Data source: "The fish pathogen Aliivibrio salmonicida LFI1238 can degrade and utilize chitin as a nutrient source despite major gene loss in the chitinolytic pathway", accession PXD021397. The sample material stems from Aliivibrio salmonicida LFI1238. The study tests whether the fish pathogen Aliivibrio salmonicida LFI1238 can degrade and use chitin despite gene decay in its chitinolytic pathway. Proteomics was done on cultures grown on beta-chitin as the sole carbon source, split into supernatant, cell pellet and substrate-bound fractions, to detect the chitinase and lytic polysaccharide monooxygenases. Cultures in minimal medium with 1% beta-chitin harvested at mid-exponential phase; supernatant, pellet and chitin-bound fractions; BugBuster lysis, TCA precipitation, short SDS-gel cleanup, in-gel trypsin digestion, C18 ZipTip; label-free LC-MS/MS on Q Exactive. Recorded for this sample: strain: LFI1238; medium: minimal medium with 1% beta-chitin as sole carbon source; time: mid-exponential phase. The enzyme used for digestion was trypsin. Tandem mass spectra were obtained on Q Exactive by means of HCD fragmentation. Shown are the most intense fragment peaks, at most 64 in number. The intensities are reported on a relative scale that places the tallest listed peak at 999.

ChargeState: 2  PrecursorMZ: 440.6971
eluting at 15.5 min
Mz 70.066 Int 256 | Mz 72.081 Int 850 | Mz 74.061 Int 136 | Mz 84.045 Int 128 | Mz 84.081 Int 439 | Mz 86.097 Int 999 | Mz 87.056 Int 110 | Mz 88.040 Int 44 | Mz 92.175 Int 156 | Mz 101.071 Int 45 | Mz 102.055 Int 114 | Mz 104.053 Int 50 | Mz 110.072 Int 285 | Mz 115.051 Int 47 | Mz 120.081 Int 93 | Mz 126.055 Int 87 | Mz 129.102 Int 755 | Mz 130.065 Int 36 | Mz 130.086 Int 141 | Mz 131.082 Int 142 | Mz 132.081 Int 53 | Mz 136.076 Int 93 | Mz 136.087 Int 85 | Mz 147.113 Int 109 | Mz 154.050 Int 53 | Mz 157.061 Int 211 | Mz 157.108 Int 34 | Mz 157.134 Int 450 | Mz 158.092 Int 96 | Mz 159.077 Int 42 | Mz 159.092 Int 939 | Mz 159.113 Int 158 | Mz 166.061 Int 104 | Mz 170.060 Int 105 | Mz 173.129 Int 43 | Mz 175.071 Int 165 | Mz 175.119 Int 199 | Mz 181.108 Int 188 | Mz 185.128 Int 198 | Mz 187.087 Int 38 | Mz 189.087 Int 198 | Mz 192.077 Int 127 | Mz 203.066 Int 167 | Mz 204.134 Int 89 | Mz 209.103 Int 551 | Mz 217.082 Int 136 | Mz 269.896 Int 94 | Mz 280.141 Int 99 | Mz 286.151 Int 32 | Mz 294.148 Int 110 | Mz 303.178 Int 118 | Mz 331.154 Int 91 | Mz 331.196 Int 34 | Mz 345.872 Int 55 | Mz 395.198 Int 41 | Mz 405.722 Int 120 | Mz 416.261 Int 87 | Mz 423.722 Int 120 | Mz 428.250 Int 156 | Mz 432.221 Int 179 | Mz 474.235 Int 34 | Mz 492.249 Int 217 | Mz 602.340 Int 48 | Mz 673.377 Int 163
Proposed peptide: SDWPTM(+15.99)K - confident, 99%
PTMs: oxidation on M6
Elemental formula: C38H57N9O13S
Precursor mass error: -0.0 ppm
Share of listed intensity explained: 34%
Bonds covered: 5 of 6
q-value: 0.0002
Fragment matches: 70.066: imm P | 74.061: imm T | 84.081: imm K-NH3 | 88.040: imm D | 104.053: imm M | 129.102: y1-H2O | 130.086: y1-NH3 | 147.113: y1 | 159.092: imm W | 175.071: a2 | 203.066: b2 | 294.148: y2 | 331.154: y5-NH3^2+ | 331.196: y3-CH4SO | 395.198: y3 | 428.250: y4-CH4SO | 474.235: y4-H2O | 492.249: y4